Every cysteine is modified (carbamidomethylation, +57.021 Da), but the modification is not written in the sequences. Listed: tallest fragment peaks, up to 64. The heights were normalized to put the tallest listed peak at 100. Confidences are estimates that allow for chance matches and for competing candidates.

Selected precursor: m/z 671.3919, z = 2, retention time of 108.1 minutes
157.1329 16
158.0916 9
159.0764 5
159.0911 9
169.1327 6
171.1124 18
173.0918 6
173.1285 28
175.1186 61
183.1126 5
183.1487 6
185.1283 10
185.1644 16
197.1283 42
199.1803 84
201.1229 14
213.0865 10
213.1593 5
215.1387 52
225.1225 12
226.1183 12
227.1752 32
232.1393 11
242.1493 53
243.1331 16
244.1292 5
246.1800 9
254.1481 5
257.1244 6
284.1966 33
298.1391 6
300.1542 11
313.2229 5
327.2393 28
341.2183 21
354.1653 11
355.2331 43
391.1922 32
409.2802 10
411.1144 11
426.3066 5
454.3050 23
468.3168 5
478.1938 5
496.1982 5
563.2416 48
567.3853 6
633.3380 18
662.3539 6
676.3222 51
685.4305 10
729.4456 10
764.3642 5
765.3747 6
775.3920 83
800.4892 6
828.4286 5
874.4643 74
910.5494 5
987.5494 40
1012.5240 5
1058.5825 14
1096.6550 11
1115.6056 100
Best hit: LIGALVVLGDTDR, secure
Formula: C59H104N16O19
Mass error: +2.1 ppm
Bond coverage: 9 of 12
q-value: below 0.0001
From protein: Cytochrome c-type biogenesis protein CycH (cycH, Q5LQY3)
Measured neutral mass: 1340.769 Da
Order not shown by the fragments: G9-D10, T11-D12
Peaks accounted for: y1 175.12; y3 391.19; y5 563.24; y6 676.32; y7 775.39; y8 874.46; y9 987.55; y10 1058.58; y11 1115.61; b2 227.18; b3 284.20; b4 355.23; b5 468.32; b6 567.39; y1-17 158.09; a2 199.18; a4 327.24; int(AL-28) 157.13; int(IG) 171.11; int(AL) 185.13; int(LV-28) 185.16; int(LV) 213.16; int(IGA) 242.15; int(GALV) 341.22

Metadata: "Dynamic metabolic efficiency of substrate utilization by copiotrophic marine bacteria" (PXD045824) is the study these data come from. Species in the dataset: Alteromonas macleodii and Ruegeria pomeroyi DSS-3. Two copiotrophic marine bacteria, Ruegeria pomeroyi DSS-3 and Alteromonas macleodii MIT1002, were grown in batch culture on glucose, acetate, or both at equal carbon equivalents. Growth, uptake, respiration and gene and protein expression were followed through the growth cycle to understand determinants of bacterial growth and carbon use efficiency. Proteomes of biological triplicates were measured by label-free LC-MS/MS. The sample: strain: DSS-3; material: cells; medium: acetate. Proteolysis was carried out with trypsin. Acquired on Orbitrap Fusion.